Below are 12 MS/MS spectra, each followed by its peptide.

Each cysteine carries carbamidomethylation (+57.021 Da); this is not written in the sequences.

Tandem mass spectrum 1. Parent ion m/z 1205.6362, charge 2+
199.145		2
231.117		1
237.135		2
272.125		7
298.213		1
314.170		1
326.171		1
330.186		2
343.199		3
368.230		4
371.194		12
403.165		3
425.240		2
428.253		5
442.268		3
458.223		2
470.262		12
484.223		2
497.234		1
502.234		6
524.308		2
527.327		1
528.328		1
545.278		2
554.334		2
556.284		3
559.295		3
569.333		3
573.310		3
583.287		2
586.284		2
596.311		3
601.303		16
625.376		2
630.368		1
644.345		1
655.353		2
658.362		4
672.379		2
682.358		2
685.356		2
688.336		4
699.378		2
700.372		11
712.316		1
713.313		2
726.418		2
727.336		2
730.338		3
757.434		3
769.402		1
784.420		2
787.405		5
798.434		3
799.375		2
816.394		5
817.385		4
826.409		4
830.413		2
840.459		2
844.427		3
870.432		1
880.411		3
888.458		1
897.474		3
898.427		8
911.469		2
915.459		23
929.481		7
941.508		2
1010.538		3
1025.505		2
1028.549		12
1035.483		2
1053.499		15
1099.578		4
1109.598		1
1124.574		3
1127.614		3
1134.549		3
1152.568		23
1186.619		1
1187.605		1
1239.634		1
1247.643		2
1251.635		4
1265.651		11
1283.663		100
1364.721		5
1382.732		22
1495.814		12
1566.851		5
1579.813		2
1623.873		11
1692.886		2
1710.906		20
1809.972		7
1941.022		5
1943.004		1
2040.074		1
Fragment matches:
1283.663 → y13
915.459 → b10
1382.732 → y14
1710.906 → y18
601.303 → b6
1495.814 → y15
371.194 → b4
470.262 → b5
1028.549 → b11
1623.873 → y17
1265.651 → y13-H2O
700.372 → b7
272.125 → b3
1809.972 → y19
787.405 → b8
1566.851 → y16
1941.022 → y20
1364.721 → y14-H2O
826.409 → b9-H2O
368.230 → y3
1099.578 → y11
844.427 → b9
573.310 → a6
1127.614 → b12
442.268 → a5
1010.538 → b11-H2O
343.199 → a4
941.508 → y9
672.379 → a7
840.459 → y8
554.334 → y5
726.418 → y7
1692.886 → y18-H2O
237.135 → int VH
330.186 → int VVM
199.145 → int VV
583.287 → b6-H2O
682.358 → b7-H2O
1186.619 → y12
298.213 → int VVV
231.117 → int VM
1109.598 → b12-H2O
2040.074 → y21
314.170 → int DVV
Assignment: GDVVVMVSGALVPSGTTNTASVHVL, probability 99%
Precursor error: +0.2 ppm; Share of listed intensity explained: 67%; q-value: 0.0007

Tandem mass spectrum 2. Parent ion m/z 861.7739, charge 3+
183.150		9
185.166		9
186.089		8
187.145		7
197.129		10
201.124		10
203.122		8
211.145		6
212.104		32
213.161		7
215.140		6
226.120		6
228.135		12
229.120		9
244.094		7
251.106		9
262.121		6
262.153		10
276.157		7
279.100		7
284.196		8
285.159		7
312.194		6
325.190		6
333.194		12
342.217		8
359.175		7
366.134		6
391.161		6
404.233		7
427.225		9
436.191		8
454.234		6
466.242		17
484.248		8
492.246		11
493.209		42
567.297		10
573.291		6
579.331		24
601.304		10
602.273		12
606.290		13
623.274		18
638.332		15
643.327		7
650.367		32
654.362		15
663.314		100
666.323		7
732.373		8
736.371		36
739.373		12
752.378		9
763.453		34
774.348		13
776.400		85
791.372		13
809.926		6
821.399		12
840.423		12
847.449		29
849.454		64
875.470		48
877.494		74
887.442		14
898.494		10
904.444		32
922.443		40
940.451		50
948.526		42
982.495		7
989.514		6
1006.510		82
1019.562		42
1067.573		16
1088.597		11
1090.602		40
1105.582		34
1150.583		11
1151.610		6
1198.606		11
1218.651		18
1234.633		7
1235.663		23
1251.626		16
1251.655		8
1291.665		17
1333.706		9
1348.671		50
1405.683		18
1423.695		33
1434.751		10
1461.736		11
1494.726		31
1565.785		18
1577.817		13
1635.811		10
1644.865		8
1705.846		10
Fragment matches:
663.314 → y6
776.400 → y7
1006.510 → y9
877.494 → b8
1348.671 → y13
875.470 → y8
493.209 → y4
1105.582 → y10
763.453 → b7
650.367 → b6
212.104 → int NP
579.331 → b5
1235.663 → b11
1218.651 → b11-NH3
466.242 → b4
1291.665 → y12
638.332 → b12-NH3++
1577.817 → b15
606.290 → y5
228.135 → int NI
739.373 → y14-H2O++
1461.736 → b14-NH3
1088.597 → b10
201.124 → int EV-CO
197.129 → b2-H2O
185.166 → int VI-CO
229.120 → int EV
436.191 → y3
284.196 → int IGL
359.175 → int PNF
276.157 → y2
187.145 → a2
666.323 → y13-NH3++
1234.633 → y11
244.094 → int GGE
213.161 → int VI
262.121 → int NF
325.190 → int LNP
391.161 → int FGGE
215.140 → b2
989.514 → b19++
Assignment: TIHNIALNPNFGGEVMVIGLGCEK, probability 99%
Precursor error: +0.5 ppm; Share of listed intensity explained: 50%; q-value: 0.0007

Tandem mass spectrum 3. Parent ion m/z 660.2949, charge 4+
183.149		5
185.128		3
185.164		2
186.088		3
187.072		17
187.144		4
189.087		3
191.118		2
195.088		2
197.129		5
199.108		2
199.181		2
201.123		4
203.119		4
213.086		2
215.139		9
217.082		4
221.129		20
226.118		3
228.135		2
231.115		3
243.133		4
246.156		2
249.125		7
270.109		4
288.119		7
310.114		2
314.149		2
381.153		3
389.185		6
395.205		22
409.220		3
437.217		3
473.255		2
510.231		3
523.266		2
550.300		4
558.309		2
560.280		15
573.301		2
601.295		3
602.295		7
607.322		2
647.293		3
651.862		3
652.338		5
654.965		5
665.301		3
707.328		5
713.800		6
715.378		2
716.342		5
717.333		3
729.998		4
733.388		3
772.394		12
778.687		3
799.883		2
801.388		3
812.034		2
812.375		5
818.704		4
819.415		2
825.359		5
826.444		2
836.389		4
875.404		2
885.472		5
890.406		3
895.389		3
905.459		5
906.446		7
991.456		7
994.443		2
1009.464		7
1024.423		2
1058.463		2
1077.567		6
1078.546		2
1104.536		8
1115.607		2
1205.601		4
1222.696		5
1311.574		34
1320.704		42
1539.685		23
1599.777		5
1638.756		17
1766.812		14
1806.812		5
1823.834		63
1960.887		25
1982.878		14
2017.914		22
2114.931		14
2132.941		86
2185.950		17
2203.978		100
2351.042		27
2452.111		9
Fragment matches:
2203.978 → y19
2132.941 → y18
1823.834 → y15
1311.574 → y10
2351.042 → y20
1960.887 → y16
1539.685 → y12
2017.914 → y17
395.205 → y3
221.129 → int TF-CO
187.072 → b2
1638.756 → y13
2185.950 → y19-H2O
2114.931 → y18-H2O
1766.812 → y14
1982.878 → b18-NH3
2452.111 → y21
288.119 → b3
1009.464 → y17++
249.125 → int TF
713.800 → y11++
825.359 → y6
1806.812 → y15-NH3
270.109 → b3-H2O
217.082 → int DT
186.088 → int GQ
510.231 → y4
381.153 → int ADGH
231.115 → int TF-H2O
189.087 → int DT-CO
195.088 → int GH
228.135 → int QV
1058.463 → y18-NH3++
875.404 → y14-NH3++
310.114 → int DGH
Assignment: GETFADGHGQVLDTNRDWEDGYR, probability 99%
Precursor error: +0.9 ppm; Share of listed intensity explained: 67%; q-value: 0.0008

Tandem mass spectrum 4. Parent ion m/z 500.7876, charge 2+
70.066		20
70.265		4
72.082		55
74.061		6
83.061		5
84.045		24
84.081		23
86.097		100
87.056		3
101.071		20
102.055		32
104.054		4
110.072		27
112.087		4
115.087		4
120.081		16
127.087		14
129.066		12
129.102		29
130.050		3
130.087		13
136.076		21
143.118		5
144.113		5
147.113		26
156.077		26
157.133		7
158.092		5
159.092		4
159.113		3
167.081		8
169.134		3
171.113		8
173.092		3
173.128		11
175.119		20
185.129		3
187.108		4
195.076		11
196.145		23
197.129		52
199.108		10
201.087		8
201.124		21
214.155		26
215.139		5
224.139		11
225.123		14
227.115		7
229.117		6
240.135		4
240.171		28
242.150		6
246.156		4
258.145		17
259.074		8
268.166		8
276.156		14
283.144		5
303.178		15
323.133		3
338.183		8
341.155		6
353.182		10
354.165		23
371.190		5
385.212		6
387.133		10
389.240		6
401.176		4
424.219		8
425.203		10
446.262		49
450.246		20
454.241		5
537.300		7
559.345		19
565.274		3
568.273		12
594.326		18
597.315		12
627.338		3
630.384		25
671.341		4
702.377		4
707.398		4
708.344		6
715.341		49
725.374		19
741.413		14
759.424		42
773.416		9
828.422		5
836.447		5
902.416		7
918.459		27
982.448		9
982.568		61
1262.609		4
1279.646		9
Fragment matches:
86.097 → imm L/I
446.262 → y4
759.424 → y7
102.055 → imm E
129.102 → y1-H2O
147.113 → y1
214.155 → a2
630.384 → y6
84.045 → imm E-H2O
354.165 → b3-NH3
84.081 → imm K-NH3
101.071 → a1
559.345 → y5
594.326 → b6-H2O
258.145 → y2-H2O
741.413 → y7-H2O
225.123 → b2-NH3
276.156 → y2
130.087 → y1-NH3
224.139 → b2-H2O
353.182 → b3-H2O
425.203 → b4-NH3
424.219 → b4-H2O
537.300 → b5-H2O
242.150 → b2
389.240 → y3
836.447 → b8-H2O
371.190 → b3
Assignment: QIEAIGLEK, probability 99%
Precursor error: +0.6 ppm; Share of listed intensity explained: 42%; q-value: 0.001

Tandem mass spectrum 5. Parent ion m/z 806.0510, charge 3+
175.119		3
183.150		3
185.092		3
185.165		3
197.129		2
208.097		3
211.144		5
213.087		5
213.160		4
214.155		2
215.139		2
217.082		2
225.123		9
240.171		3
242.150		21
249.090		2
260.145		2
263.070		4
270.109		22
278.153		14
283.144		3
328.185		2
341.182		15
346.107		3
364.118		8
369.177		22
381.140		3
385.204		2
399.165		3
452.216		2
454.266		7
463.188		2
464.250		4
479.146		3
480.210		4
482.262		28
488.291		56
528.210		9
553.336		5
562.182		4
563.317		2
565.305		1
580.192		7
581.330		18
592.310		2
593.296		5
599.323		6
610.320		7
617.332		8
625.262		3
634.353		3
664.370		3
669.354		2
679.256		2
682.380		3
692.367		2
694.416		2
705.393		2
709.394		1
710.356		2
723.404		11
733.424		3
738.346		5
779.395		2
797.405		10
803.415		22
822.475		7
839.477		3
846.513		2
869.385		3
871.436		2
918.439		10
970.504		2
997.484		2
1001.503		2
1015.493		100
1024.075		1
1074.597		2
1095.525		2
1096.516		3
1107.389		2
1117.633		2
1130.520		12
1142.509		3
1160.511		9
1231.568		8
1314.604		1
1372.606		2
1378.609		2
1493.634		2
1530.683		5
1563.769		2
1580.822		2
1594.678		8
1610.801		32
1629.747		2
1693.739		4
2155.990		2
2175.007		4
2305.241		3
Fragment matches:
1015.493 → y8
488.291 → y4
482.262 → int PGDVL
369.177 → int PGDV
803.415 → y6
270.109 → int PGD
242.150 → b2
581.330 → int PGDVLV
278.153 → y2
1130.520 → y9
723.404 → b7
918.439 → y7
528.210 → int PDWE
225.123 → b2-NH3
617.332 → y5
364.118 → int TDM[Oxidation]
1231.568 → y10
1594.678 → y13
610.320 → b6
822.475 → b8
599.323 → y5-H2O
213.087 → int DP
211.144 → int PI
1530.683 → y13-CH4SO
593.296 → b6-NH3
738.346 → int PDWEPI
263.070 → int DM[Oxidation]
213.160 → int VL
2175.007 → y19
1693.739 → y14
183.150 → int PI-CO
399.165 → int PDW
346.107 → int TDM[Oxidation]-H2O
185.165 → int VL-CO
625.262 → int PDWEP
185.092 → int DP-CO
479.146 → int DM[Oxidation]TD
997.484 → y8-H2O
1378.609 → y11
249.090 → int M[Oxidation]T
328.185 → int DVL
260.145 → y2-H2O
217.082 → int TD
214.155 → a2
1629.747 → y14-CH4SO
592.310 → b6-H2O
463.188 → int VTDM[Oxidation]
705.393 → b7-H2O
1493.634 → y12
1314.604 → y11-CH4SO
Assignment: IQPGDVLVTDM[Oxidation]TDPDWEPIMK, probability 99%
Precursor error: -1.1 ppm; Share of listed intensity explained: 72%; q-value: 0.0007

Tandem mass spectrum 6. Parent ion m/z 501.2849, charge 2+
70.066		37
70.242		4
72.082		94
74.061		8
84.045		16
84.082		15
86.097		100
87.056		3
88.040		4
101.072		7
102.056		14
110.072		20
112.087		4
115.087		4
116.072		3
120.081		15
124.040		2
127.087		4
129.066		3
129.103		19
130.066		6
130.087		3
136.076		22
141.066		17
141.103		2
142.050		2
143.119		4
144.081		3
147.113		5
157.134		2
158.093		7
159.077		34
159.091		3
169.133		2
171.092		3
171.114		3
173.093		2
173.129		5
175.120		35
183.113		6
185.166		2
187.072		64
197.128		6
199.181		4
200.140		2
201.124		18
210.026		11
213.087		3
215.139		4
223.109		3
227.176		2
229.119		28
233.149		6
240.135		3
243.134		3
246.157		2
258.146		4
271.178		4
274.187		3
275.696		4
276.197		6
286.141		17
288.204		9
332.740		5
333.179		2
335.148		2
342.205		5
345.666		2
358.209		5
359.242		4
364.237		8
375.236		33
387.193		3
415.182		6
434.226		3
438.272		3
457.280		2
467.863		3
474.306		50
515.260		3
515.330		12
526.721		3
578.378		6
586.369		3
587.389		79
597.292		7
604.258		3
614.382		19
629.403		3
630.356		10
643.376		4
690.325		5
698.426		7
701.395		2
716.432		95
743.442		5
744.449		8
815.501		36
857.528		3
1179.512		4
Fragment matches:
86.097 → imm L/I
716.432 → y6
72.082 → imm V
587.389 → y5
187.072 → b2
474.306 → y4
815.501 → y7
175.120 → y1
159.077 → a2
375.236 → y3
229.119 → int EV
201.124 → int SL
286.141 → b3
84.045 → imm E-H2O
102.056 → imm E
288.204 → y2
698.426 → y6-H2O
158.093 → y1-NH3
183.113 → int SL-H2O
415.182 → b4
173.129 → int SL-CO
342.205 → int VEL
358.209 → y3-NH3
258.146 → a3
112.087 → imm R-NH3
271.178 → y2-NH3
215.139 → int EL-CO
243.134 → int EL
457.280 → y4-NH3
Assignment: GEVELVSLR, probability 99%
Precursor error: -0.1 ppm; Share of listed intensity explained: 65%; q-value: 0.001

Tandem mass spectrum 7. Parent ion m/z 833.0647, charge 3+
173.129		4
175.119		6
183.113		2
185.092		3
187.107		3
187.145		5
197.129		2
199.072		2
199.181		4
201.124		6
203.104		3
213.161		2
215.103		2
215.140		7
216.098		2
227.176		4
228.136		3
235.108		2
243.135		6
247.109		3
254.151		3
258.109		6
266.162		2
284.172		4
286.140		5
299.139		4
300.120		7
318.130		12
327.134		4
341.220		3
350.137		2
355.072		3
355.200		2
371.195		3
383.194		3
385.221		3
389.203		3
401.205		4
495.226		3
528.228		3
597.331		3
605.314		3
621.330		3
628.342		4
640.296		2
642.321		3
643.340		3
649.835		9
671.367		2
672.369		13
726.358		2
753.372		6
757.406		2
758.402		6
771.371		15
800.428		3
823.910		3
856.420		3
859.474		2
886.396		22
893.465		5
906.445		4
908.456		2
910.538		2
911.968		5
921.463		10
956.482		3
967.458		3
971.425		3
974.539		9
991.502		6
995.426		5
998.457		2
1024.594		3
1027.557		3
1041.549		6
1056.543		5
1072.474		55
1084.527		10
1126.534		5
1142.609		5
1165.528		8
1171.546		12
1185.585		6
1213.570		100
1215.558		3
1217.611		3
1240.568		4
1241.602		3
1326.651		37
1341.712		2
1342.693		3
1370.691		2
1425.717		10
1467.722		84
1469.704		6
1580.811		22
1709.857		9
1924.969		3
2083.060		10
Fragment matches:
1213.570 → b10
1072.474 → y8
1326.651 → b11
886.396 → y7
771.371 → y6
1171.546 → y9
921.463 → b8
1084.527 → b9
1425.717 → b12
215.140 → int EI-CO
758.402 → b7
258.109 → b3
243.135 → int EI
893.465 → a8
227.176 → int LL
327.134 → int YY
299.139 → int YY-CO
199.181 → int LL-CO
284.172 → y2
385.221 → y3
371.195 → b4
642.321 → y5
621.330 → b6
528.228 → y8-NH3++
266.162 → y2-H2O
998.457 → y15-H2O++
213.161 → int IV
Assignment: AADLLHHYYEIVWDEEQTHK, probability 99%
Precursor error: +0.5 ppm; Share of listed intensity explained: 46%; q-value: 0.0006

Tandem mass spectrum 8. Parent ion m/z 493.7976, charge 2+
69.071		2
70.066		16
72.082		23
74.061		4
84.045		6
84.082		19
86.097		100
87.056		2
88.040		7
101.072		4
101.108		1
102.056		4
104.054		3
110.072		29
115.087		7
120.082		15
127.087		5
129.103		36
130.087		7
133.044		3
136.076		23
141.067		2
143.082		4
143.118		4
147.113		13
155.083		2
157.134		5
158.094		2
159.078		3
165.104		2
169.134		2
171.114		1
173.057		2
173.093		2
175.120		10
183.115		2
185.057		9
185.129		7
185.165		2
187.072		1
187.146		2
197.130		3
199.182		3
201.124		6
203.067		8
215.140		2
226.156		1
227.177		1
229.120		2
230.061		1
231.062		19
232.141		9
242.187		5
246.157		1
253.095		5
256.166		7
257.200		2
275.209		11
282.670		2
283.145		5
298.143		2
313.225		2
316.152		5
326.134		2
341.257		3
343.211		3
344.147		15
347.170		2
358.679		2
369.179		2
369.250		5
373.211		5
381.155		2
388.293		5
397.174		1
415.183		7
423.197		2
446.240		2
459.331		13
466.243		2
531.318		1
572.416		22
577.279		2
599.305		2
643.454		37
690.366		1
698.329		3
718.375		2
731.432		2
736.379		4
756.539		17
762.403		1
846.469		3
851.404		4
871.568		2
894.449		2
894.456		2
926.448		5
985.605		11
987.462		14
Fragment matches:
86.097 → imm L/I
643.454 → y6
129.103 → y1-H2O
572.416 → y5
231.062 → b2
84.082 → imm K-NH3
756.539 → y7
344.147 → b3
459.331 → y4
147.113 → y1
275.209 → y2
203.067 → a2
256.166 → int ALA
185.129 → int LA
415.183 → b4
88.040 → a1
130.087 → y1-NH3
201.124 → int DL-CO
242.187 → int LK
316.152 → a3
157.134 → int LA-CO
388.293 → y3
369.250 → int LALA
871.568 → y8
229.120 → int DL
257.200 → y2-H2O
313.225 → int ALK
599.305 → b6
326.134 → b3-H2O
397.174 → b4-H2O
101.108 → imm K
Assignment: DDLALALKK, probability 99%
Precursor error: -0.2 ppm; Share of listed intensity explained: 55%; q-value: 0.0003

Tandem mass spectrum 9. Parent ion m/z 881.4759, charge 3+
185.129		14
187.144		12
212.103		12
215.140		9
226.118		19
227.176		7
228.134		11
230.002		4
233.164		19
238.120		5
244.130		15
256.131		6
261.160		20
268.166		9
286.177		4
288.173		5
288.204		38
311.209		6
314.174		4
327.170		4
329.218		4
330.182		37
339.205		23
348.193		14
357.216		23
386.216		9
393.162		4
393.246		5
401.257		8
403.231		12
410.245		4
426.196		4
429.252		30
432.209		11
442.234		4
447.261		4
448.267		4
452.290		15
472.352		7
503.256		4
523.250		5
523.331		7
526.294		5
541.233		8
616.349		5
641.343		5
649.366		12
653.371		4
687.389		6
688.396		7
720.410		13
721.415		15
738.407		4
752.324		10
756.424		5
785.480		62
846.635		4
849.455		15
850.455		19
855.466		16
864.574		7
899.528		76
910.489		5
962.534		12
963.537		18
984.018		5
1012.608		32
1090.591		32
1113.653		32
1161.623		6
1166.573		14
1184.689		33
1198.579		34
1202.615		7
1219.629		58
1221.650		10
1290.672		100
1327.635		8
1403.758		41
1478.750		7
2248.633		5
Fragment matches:
899.528 → y8
785.480 → y7
330.182 → b3-H2O
1198.579 → b12
1184.689 → y11
1012.608 → y9
1113.653 → y10
429.252 → b4-H2O
261.160 → b2
233.164 → a2
226.118 → int PGA
348.193 → b3
268.166 → int LAT-H2O
1327.635 → b13-H2O
472.352 → y4
984.018 → y19-H2O++
393.246 → y7++
286.177 → int LAT
447.261 → b4
Assignment: LFSVPNPGAAEDFLATINPESLVIK, probability 90%
Precursor error: +2.1 ppm; Share of listed intensity explained: 37%; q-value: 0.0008

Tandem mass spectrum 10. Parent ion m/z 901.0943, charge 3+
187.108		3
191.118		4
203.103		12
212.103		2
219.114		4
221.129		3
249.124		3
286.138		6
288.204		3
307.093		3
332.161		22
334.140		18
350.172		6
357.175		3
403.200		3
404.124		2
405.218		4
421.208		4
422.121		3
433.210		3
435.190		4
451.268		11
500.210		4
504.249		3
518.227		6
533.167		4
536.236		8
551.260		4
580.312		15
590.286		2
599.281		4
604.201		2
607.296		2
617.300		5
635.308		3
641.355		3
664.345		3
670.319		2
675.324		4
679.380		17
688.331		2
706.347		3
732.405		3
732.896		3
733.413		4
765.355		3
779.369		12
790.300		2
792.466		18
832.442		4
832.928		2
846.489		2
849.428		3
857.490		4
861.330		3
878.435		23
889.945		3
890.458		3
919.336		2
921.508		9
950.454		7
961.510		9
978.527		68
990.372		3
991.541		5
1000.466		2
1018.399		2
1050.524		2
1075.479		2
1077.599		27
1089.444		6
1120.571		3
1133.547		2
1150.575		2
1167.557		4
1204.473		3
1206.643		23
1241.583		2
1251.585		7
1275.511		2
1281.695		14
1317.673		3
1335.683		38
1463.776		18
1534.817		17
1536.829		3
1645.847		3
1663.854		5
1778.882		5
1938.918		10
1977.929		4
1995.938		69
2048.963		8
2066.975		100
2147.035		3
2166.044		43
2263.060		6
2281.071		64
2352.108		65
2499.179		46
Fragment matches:
2066.975 → y18
1995.938 → y17
978.527 → y8
2352.108 → y21
2281.071 → y20
2499.179 → y22
2166.044 → y19
1335.683 → y11
1077.599 → y9
1206.643 → y10
332.161 → b3-H2O
1463.776 → y12
334.140 → int FAD
792.466 → y6
679.380 → y5
1534.817 → y13
580.312 → y4
203.103 → b2
451.268 → y3
1938.918 → y16
961.510 → y8-NH3
921.508 → y7
2048.963 → y18-H2O
536.236 → b5
350.172 → b3
518.227 → b5-H2O
2263.060 → y20-H2O
617.300 → b6-H2O
1778.882 → y15
1663.854 → y14
435.190 → int TFAD
1167.557 → y21-H2O++
219.114 → int FA
1977.929 → y17-H2O
191.118 → int FA-CO
421.208 → b4
1645.847 → y14-H2O
288.204 → y2
1317.673 → y11-H2O
889.945 → y15++
221.129 → int TF-CO
249.124 → int TF
706.347 → b7
357.175 → int ADVA
433.210 → int FADV
635.308 → b6
403.200 → b4-H2O
688.331 → b7-H2O
404.124 → int AGCD
1241.583 → y22-NH3++
Assignment: TTFADVAGCDEAKEEVGELVEYLR, probability 99%
Precursor error: +0.8 ppm; Share of listed intensity explained: 80%; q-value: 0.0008

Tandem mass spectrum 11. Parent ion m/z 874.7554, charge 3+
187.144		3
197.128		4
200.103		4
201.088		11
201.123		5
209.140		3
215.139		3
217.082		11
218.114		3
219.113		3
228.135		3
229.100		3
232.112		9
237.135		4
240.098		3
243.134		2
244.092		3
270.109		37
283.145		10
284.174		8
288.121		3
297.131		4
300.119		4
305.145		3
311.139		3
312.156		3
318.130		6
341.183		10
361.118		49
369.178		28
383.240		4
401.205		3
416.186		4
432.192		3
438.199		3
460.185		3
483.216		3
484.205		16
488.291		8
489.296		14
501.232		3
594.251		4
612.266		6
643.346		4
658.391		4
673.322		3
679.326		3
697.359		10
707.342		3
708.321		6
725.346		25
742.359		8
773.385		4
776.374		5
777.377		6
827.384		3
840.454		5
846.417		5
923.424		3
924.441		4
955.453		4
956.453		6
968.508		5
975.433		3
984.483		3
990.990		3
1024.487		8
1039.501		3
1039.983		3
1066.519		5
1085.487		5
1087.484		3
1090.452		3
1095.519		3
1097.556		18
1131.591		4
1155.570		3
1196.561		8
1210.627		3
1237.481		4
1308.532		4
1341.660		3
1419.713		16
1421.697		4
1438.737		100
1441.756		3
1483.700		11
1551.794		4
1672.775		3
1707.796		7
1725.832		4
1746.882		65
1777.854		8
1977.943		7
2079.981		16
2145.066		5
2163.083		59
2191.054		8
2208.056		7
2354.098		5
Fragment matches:
1438.737 → y12
2163.083 → y19
361.118 → b3
369.178 → int PVGD
1097.556 → y9
484.205 → int PVGDD
201.088 → b2
1777.854 → y15-NH3
284.174 → y2
968.508 → y8
2145.066 → y19-H2O
840.454 → y7
955.453 → y16++
1421.697 → y12-NH3
1551.794 → y13
383.240 → y3
1131.591 → y20++
460.185 → b4
1210.627 → y10
1341.660 → y11
432.192 → a4
Assignment: AECVPVGDDQLPMIEQTNEIVHK, probability 99%
Precursor error: -0.8 ppm; Share of listed intensity explained: 40%; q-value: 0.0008

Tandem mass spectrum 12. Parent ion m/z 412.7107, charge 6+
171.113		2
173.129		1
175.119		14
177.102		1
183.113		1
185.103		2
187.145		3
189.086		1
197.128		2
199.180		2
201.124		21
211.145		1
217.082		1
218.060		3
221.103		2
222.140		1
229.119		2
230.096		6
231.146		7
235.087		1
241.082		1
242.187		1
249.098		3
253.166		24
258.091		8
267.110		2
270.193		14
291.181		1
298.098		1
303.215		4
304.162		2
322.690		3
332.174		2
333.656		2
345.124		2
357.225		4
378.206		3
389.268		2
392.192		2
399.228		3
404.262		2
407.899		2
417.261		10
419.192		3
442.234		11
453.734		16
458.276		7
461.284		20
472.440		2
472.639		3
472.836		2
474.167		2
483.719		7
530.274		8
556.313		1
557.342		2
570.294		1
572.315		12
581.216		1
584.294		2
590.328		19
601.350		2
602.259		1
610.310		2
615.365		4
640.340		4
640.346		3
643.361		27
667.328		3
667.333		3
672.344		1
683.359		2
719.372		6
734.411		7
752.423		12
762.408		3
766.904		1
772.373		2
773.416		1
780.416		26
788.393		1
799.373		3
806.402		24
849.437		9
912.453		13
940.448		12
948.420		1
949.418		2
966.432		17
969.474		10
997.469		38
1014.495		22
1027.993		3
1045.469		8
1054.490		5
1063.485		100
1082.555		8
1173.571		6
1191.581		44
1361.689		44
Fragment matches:
1063.485 → y9
1191.581 → y10
1361.689 → y12
997.469 → b8
643.361 → b5
780.416 → b6
806.402 → y7
253.166 → b2-NH3
461.284 → y4
590.328 → y5
966.432 → y8
175.119 → y1
270.193 → b2
912.453 → a7
940.448 → b7
572.315 → y5-H2O
752.423 → a6
417.261 → b3
969.474 → a8
258.091 → int PC
1045.469 → y9-H2O
530.274 → int RFPE
231.146 → y4++
483.719 → y8++
719.372 → y6
1173.571 → y10-H2O
230.096 → int PC-CO
303.215 → y2
615.365 → a5
218.060 → int CG
762.408 → b6-H2O
1027.993 → y18++
249.098 → int EH-H2O
404.262 → y3
584.294 → b10++
171.113 → int GI
474.167 → int PCSE
267.110 → int EH
345.124 → int PCS
389.268 → a3
298.098 → int HC
672.344 → y12-H2O++
788.393 → y7-H2O
581.216 → int PEHCG
222.140 → y4-H2O++
948.420 → y8-H2O
189.086 → int SE-CO
217.082 → int SE
242.187 → int IK
Assignment: IRFPEHCGIGIKPCSEEGTKR, probability 99%
Precursor error: -0.2 ppm; Share of listed intensity explained: 75%; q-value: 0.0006

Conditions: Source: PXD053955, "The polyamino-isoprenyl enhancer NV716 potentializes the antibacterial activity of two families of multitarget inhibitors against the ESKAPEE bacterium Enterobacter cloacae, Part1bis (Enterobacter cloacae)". Species sampled: Enterobacter cloacae. Peptides were produced with trypsin as the protease. What were the spectra measured on? Q Exactive Plus. Multiply charged fragments may be listed at their singly charged m/z, since the data were charge-deconvoluted.